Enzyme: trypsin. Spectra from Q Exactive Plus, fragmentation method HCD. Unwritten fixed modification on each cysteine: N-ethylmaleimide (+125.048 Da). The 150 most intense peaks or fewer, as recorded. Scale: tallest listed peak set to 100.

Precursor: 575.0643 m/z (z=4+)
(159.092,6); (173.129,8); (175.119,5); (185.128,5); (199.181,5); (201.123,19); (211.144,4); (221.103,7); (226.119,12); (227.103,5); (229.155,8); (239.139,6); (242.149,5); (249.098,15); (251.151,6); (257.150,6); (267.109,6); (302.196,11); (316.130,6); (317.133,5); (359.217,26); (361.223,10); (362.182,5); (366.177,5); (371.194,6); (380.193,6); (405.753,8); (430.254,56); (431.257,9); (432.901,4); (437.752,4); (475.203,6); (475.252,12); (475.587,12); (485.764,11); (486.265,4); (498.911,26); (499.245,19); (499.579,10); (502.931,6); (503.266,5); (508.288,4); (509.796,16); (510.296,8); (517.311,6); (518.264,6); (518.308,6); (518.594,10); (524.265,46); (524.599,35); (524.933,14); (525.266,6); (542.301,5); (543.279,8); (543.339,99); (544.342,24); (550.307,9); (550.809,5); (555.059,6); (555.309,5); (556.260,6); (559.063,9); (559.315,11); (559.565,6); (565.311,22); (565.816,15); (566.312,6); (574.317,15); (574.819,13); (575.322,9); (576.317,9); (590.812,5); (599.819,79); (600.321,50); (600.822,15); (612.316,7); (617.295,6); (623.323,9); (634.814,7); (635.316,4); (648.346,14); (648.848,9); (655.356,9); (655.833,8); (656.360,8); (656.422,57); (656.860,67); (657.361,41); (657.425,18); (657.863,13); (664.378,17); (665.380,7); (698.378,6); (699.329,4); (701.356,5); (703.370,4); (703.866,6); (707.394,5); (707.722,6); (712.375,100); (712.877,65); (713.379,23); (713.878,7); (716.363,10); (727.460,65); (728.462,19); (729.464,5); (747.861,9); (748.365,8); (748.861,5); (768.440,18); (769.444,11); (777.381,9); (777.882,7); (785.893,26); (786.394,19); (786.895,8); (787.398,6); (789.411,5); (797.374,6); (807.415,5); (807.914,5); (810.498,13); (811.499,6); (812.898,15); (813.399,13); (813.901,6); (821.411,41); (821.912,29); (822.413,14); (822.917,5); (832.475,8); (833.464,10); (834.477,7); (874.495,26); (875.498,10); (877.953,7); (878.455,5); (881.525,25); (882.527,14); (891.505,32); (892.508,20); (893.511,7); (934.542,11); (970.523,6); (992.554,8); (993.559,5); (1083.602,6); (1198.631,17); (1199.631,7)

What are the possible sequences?
LSGDK[Label:13C(6)15N(2)]NPLHIDPQM[Oxidation]ALLAGFK[Label:13C(6)15N(2)], 0.99

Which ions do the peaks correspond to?
- a2, 173.129
- int AL, 185.128
- b2, 201.123
- int PL, 211.144
- int PQ, 226.119
- int LAG, 242.149
- int LH, 251.151
- y2, 302.196
- y3, 359.217
- int HID, 366.177
- y8-CH4SO++, 405.753
- y4, 430.254
- y4 isotope, 431.257
- y8++, 437.752
- b13+++, 475.252
- b13+++ isotope, 475.587
- b9++, 485.764
- b9++ isotope, 486.265
- y10-CH4SO++, 518.308
- b14+++, 524.265
- b14+++ isotope, 524.599
- b14+++ 2nd isotope, 524.933
- b14+++ 3rd isotope, 525.266
- b10++, 542.301
- y5, 543.339
- y5 isotope, 544.342
- y10++, 550.307
- y10++ isotope, 550.809
- p-CH4SO++++, 559.063
- p-CH4SO++++ isotope, 559.315
- p-CH4SO++++ 2nd isotope, 559.565
- int PLHID, 576.317
- b11-H2O++, 590.812
- b11++, 599.819
- b11++ isotope, 600.321
- b11++ 2nd isotope, 600.822
- b6, 623.323
- b12++, 648.346
- b12++ isotope, 648.848
- y12-H2O++, 655.356
- y6, 656.422
- y6 isotope, 657.425
- b13-H2O++, 703.370
- b13-NH3++, 703.866
- b13++, 712.375
- b13++ isotope, 712.877
- b13++ 2nd isotope, 713.379
- b13++ 3rd isotope, 713.878
- y7, 727.460
- y7 isotope, 728.462
- y7 2nd isotope, 729.464
- b14-NH3++, 777.381
- b14-NH3++ isotope, 777.882
- b14++, 785.893
- b14++ isotope, 786.394
- b14++ 2nd isotope, 786.895
- b14++ 3rd isotope, 787.398
- y8-CH4SO, 810.498
- y8-CH4SO isotope, 811.499
- b15-NH3++, 812.898
- b15-NH3++ isotope, 813.399
- b15-NH3++ 2nd isotope, 813.901
- b15++, 821.411
- b15++ isotope, 821.912
- b15++ 2nd isotope, 822.413
- b15++ 3rd isotope, 822.917
- b8, 833.464
- y8, 874.495
- y8 isotope, 875.498
- b16++, 877.953
- b16++ isotope, 878.455
- b9, 970.523
- b10, 1083.602
- b11, 1198.631
- b11 isotope, 1199.631

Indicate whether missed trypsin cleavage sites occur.
None present.